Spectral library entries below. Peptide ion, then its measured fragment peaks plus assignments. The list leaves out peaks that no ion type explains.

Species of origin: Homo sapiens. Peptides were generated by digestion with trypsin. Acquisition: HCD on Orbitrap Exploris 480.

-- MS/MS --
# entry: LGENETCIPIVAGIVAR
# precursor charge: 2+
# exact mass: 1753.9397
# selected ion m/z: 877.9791
m/e | int [%] | label
:-: | :-: | :-:
171.1126 | 7 | b(2)
175.1198 | 12 | y(1)
242.1496 | 9 | int. AGI
526.2183 | 5 | b(5)-NH3
543.2371 | 5 | b(5)
586.3707 | 6 | y(6)
685.4360 | 6 | y(7)
895.5729 | 100 | y(9)
1008.6608 | 13 | y(10)
1111.6670 | 22 | y(11)
1212.7147 | 27 | y(12)
1341.7499 | 11 | y(13)
1455.7800 | 5 | y(14)
Posterior probability: 99%

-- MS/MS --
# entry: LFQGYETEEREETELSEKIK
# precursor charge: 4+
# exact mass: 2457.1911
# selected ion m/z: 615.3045
m/e | int [%] | label
:-: | :-: | :-:
120.0807 | 100 | imm(F)
129.1022 | 47 | y(1)-H2O
130.0863 | 9 | y(1)-NH3
136.0756 | 60 | imm(Y)
147.1127 | 16 | y(1)
186.0875 | 6 | int. QG
193.0969 | 24 | int. GY-CO
201.1233 | 9 | int. LS
221.0918 | 8 | int. GY
233.1646 | 66 | a(2)
260.1971 | 7 | y(2)
261.1599 | 18 | b(2)
276.1327 | 9 | int. FQ
388.2909 | 6 | y(3)
458.2616 | 6 | int. LSEK
604.3658 | 21 | y(5)
717.4578 | 12 | y(6)
745.8857 | 9 | y(12)²⁺
810.4072 | 13 | y(13)²⁺
851.9334 | 5 | y(14)-H2O²⁺
852.4120 | 6 | y(14)-NH3²⁺
860.9332 | 25 | y(14)²⁺
916.4552 | 9 | y(15)-H2O²⁺
916.9437 | 8 | y(15)-NH3²⁺
925.4534 | 22 | y(15)²⁺
1006.9828 | 6 | y(16)²⁺
1035.4956 | 17 | y(17)²⁺
Posterior probability: 99%